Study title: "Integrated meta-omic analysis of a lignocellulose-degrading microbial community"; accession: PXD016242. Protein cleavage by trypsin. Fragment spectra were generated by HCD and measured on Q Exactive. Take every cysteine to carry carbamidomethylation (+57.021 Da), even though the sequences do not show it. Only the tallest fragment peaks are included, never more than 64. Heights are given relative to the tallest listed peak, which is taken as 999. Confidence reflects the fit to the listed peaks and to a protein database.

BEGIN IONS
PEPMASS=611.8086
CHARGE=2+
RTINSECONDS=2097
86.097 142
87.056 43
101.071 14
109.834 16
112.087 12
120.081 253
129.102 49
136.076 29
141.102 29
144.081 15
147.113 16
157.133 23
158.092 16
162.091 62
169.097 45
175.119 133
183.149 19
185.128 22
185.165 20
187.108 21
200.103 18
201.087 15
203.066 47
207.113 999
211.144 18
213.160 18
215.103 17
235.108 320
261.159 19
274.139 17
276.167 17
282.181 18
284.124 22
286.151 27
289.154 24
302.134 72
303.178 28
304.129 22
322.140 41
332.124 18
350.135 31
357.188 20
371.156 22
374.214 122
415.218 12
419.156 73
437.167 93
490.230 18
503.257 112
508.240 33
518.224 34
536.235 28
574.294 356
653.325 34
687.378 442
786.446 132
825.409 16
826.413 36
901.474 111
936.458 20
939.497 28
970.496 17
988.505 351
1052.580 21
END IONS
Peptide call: SFSDVLAEAQR - 99%
Share of listed intensity explained: 87%
Protein match: Homoserine dehydrogenase (Cthe_0290, A3DC50)
Precursor neutral mass: 1221.603 Da
Residues whose order the peaks leave open: S1-F2
Peak labels: 175.119 = y1 | 303.178 = y2 | 374.214 = y3 | 503.257 = y4 | 574.294 = y5 | 687.378 = y6 | 786.446 = y7 | 901.474 = y8 | 988.505 = y9 | 235.108 = b2 | 322.140 = b3 | 437.167 = b4 | 536.235 = b5 | 158.092 = y1-NH3 | 286.151 = y2-NH3 | 357.188 = y3-NH3 | 970.496 = y9-H2O | 304.129 = b3-H2O | 419.156 = b4-H2O | 518.224 = b5-H2O | 207.113 = a2 | 508.240 = a5 | 157.133 = LA-CO internal | 185.128 = LA internal | 185.165 = VL-CO internal | 187.108 = DV-CO internal | 200.103 = AQ internal | 201.087 = AE internal | 203.066 = SD internal | 213.160 = VL internal | 215.103 = DV internal | 284.124 = SDV-H2O internal | 302.134 = SDV internal | 332.124 = FSD-H2O internal | 350.135 = FSD internal | 415.218 = SDVL internal | 86.097 = imm L/I | 101.071 = imm Q | 112.087 = imm R-NH3 | 120.081 = imm F